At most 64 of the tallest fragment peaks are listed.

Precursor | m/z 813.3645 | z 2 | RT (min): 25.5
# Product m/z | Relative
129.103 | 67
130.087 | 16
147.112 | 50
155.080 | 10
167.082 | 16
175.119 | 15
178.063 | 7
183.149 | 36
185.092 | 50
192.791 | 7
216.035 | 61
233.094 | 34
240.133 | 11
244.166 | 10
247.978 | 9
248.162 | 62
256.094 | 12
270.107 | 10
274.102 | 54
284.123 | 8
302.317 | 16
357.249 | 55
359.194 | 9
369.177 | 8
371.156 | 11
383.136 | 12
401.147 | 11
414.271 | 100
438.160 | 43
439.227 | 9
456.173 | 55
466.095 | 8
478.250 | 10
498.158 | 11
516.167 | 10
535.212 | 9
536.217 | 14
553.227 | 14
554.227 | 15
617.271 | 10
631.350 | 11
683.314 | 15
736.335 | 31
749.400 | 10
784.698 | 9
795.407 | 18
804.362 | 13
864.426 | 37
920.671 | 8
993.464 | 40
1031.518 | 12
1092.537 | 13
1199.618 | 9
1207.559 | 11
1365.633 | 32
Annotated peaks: 147.11 -> y1 +K | 248.16 -> y2 +T | 478.25 -> y4 +TE | 736.34 -> y6 +EE | 864.43 -> y7 +K | 993.46 -> y8 +E | 1092.54 -> y9 +V | 1207.56 -> y10 +D | 1365.63 -> y12 +GT | 683.31 -> y12 2+ | 129.10 -> y1-H2O | 130.09 -> y1-NH3 | 359.19 -> y3-H2O | 401.15 -> b4-H2O | 516.17 -> b5-H2O | 233.09 -> a2 | 804.36 -> precursor-H2O 2+ | 256.09 -> int(GTD-H2O) | 274.10 -> int(GTD)
Leading candidate: EMGTDVEKEETETK (prob. 99%)
Mods: none; Calculated mass: 1624.7138 Da; Error: +0.4 ppm; Explained intensity: 42%; Cleavages seen: 9 of 13; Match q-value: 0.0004; Species: Mus musculus; Stretches of unproven order: E1-M2, G3-T4, T11-E12

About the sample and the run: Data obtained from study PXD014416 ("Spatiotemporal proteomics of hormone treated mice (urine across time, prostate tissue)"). Origin (species): Mus musculus. Sample details: material: prostate; treatment: untreated; time: 8 weeks. Proteolytic enzyme: trypsin. Instrument: Q Exactive, HCD.